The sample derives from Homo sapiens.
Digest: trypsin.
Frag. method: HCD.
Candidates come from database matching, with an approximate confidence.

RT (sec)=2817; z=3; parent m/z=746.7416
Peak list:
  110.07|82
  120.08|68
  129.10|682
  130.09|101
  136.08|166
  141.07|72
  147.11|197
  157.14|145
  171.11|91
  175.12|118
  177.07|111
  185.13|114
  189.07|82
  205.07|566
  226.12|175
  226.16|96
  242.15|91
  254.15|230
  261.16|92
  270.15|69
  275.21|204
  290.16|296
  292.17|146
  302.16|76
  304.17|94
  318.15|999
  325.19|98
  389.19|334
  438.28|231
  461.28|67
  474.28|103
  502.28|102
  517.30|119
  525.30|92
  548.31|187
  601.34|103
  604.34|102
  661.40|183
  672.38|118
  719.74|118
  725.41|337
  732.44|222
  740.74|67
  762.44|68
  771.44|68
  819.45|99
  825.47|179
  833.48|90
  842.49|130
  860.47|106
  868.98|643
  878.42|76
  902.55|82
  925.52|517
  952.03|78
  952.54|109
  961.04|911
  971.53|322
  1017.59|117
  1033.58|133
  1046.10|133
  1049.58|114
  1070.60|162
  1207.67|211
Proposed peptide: M[Oxidation]GLALSSLNKHVEAVAYYKK [99%]
Elemental formula: C101H164N26O29S | Monoisotopic mass: 2237.1878 Da | Intensity explained: 79% | Bonds covered: 16 of 19 | Protein: Small glutamine-rich tetratricopeptide repeat-containing protein alpha (SGTA, O43765) | Protein's organism: Homo sapiens | Neutral mass: 2237.203 Da | Residues the ladder does not order: S7-L8, N9-K10, A14-V15
Interpreted peaks: 110.07: imm H, 129.10: y1-H2O, 130.09: y1-NH3, 136.08: imm Y, 141.07: b2-CH4SO, 147.11: y1, 157.14: internal LA-CO, 171.11: internal GL, 177.07: a2, 185.13: internal LA, 205.07: b2, 242.15: internal GLA, 254.15: b3-CH4SO, 275.21: y2, 290.16: a3, 292.17: internal YK, 318.15: b3, 325.19: b4-CH4SO, 389.19: b4, 438.28: y3, 474.28: a5, 502.28: b5, 601.34: y4, 604.34: y10²⁺, 672.38: y5, 725.41: y12²⁺, 740.74: p-H2O³⁺, 819.45: b16²⁺, 825.47: y14²⁺, 842.49: y7, 860.47: y15-NH3²⁺, 868.98: y15²⁺, 925.52: y16²⁺, 952.03: y17-H2O²⁺, 952.54: y17-NH3²⁺, 961.04: y17²⁺, 971.53: y8, 1017.59: y18²⁺, 1046.10: y19²⁺, 1070.60: y9, 1207.67: y10